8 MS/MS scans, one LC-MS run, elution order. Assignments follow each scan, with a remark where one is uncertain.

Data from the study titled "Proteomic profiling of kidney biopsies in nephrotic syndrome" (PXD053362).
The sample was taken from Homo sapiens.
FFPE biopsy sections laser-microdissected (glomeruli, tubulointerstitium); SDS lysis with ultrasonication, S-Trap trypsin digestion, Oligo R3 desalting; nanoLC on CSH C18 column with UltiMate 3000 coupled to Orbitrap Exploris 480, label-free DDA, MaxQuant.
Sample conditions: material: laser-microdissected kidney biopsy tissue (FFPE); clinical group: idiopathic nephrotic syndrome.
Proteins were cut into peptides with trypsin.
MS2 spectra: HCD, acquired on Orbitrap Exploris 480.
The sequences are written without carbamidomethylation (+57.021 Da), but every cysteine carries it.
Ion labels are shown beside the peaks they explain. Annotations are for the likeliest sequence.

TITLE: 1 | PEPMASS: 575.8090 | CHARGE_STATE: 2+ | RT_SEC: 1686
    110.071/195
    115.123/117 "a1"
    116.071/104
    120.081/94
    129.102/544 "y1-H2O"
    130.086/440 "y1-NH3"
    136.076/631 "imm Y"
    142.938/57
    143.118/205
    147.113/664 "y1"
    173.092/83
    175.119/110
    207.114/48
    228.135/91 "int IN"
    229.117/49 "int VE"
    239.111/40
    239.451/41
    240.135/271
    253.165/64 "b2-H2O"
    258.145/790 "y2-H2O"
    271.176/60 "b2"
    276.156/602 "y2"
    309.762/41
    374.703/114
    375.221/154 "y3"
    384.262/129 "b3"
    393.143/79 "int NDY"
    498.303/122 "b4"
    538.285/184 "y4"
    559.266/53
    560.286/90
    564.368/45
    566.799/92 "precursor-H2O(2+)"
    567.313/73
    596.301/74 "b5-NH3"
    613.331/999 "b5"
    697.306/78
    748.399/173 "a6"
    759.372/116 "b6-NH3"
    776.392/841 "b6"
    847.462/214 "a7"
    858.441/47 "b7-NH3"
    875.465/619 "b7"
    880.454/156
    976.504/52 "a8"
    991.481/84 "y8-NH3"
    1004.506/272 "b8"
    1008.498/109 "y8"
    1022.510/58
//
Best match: K(me)QINDYVEK
Conf.: 90%
Close rivals: none in contention

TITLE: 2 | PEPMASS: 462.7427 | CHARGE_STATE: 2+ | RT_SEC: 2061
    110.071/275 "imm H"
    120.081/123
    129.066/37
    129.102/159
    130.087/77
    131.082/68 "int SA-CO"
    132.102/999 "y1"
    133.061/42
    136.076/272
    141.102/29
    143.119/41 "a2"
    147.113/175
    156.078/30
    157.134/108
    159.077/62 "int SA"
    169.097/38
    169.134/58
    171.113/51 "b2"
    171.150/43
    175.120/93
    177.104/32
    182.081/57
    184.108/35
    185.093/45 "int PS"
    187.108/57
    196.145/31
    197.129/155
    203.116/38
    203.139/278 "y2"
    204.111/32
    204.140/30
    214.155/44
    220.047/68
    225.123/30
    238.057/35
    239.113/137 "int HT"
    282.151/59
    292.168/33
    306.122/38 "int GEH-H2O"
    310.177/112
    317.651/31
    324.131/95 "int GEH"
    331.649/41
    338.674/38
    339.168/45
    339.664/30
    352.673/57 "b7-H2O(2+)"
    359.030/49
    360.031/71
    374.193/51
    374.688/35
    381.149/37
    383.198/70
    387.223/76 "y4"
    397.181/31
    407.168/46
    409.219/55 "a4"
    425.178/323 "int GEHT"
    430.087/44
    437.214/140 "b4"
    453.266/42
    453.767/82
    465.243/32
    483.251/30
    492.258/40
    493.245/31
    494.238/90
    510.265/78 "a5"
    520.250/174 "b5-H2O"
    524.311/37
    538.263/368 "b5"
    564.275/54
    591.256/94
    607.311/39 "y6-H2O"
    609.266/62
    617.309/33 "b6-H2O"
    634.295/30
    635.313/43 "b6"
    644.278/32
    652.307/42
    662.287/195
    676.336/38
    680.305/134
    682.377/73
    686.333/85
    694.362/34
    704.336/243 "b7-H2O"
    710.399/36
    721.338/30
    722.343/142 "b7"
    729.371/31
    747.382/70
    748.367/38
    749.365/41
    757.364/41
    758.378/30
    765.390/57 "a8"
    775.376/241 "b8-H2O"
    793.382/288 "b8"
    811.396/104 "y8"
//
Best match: IGEHTPSAL
Conf.: 99%
Close rivals: none in contention

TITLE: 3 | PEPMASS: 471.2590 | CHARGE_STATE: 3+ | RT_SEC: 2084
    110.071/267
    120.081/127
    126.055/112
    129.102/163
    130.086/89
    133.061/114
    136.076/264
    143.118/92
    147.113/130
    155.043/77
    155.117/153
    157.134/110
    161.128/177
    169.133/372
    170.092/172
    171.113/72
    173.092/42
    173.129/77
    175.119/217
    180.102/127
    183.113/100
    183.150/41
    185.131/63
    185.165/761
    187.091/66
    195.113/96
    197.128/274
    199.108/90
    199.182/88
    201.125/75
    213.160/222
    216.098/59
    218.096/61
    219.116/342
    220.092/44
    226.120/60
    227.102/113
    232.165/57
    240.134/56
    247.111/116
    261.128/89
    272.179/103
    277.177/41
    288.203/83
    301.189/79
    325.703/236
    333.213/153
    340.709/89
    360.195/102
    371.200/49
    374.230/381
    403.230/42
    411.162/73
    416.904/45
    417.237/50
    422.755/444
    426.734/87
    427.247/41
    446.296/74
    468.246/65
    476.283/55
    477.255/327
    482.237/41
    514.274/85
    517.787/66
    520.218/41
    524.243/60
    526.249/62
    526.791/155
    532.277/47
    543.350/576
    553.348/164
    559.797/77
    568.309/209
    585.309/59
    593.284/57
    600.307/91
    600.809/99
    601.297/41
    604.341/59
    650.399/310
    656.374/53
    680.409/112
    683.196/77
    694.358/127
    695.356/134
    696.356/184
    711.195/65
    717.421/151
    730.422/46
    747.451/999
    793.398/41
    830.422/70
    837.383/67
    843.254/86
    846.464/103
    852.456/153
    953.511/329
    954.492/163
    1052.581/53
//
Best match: not identified

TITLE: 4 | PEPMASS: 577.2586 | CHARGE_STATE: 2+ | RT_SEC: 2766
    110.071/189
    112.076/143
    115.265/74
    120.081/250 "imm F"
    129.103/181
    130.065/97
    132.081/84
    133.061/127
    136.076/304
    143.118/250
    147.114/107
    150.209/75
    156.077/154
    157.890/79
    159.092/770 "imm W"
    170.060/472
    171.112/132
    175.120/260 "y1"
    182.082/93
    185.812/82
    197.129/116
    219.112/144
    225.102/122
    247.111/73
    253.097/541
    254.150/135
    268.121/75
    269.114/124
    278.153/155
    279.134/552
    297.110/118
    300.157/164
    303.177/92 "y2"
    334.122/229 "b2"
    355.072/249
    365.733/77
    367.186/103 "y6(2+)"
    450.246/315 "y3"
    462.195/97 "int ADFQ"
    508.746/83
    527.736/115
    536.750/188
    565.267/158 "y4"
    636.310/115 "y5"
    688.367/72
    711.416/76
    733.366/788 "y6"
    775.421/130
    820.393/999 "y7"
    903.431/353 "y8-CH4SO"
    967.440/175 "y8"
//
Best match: WM(ox)SPADFQR
Conf.: 99%
Close rivals: none in contention

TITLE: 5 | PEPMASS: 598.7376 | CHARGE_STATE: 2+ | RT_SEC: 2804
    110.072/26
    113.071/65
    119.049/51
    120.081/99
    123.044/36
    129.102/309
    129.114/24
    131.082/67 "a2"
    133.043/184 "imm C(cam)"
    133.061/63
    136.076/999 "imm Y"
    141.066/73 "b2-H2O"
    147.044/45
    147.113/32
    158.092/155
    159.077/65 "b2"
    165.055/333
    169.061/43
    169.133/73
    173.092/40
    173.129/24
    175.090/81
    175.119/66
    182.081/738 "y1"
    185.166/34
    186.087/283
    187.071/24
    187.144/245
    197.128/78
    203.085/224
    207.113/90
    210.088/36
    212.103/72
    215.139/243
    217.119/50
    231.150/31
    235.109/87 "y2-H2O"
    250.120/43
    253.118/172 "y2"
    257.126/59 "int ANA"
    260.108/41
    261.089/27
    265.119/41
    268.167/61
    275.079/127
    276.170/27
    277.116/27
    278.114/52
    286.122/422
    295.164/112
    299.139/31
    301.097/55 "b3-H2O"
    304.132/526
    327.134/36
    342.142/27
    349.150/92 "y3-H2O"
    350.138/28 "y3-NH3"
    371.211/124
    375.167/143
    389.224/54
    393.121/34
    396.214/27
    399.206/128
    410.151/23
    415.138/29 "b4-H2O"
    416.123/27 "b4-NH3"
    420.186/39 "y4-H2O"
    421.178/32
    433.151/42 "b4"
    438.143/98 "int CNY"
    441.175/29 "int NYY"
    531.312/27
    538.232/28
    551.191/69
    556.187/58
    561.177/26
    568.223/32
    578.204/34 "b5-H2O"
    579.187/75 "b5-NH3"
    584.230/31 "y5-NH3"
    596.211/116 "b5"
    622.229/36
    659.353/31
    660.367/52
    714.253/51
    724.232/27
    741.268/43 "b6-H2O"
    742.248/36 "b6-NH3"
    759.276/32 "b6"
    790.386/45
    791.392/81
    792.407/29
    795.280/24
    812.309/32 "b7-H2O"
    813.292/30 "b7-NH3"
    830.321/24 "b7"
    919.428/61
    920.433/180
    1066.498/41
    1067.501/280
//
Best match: GTCNYYANAY
Conf.: 99%
Close rivals: none in contention

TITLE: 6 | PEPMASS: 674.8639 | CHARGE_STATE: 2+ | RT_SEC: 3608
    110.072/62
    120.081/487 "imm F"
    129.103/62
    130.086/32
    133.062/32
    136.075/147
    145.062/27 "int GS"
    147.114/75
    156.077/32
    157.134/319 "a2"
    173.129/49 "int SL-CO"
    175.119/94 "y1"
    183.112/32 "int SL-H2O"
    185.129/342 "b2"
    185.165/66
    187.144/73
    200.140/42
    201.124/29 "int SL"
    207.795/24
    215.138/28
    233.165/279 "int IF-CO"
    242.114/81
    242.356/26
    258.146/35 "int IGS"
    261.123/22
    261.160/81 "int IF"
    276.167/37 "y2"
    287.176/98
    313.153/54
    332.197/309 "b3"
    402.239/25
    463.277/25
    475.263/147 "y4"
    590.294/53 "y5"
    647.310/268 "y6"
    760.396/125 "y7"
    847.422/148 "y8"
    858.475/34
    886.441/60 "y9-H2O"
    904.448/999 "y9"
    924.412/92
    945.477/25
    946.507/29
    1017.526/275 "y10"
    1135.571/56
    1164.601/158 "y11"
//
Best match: AIFIGSLGDQATR
Conf.: 99%
Close rivals: none in contention

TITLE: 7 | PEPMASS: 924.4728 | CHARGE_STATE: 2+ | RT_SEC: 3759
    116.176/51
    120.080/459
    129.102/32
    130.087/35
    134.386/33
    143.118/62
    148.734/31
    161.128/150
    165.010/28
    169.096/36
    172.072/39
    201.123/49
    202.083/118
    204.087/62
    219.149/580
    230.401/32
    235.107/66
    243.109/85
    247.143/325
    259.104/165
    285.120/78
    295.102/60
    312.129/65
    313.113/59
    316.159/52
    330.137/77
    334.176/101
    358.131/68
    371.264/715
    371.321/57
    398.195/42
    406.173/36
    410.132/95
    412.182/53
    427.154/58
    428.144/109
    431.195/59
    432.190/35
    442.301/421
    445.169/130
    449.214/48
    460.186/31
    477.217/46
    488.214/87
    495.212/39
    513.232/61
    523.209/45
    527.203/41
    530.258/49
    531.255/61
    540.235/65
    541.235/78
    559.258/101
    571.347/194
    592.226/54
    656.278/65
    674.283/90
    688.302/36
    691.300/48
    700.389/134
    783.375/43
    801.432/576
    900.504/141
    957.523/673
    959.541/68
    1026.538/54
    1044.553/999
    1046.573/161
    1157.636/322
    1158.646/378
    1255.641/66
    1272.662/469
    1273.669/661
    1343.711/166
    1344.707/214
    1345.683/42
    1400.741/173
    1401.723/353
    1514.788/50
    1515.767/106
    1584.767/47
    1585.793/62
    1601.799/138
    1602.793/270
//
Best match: unassigned

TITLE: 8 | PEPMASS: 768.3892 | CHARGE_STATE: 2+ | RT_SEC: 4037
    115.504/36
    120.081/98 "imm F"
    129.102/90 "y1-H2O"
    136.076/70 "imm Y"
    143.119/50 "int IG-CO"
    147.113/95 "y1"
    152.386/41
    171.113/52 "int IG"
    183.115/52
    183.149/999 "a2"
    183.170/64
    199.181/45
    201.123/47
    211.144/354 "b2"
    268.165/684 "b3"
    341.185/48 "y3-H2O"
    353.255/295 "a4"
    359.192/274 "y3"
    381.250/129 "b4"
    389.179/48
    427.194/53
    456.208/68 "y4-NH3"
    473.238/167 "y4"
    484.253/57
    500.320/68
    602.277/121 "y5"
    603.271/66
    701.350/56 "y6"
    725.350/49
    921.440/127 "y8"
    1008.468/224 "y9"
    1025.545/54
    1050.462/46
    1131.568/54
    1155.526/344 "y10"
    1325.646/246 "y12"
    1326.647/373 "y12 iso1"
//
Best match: PIGIFSGYVENPDK
Conf.: 99%
Close rivals: none in contention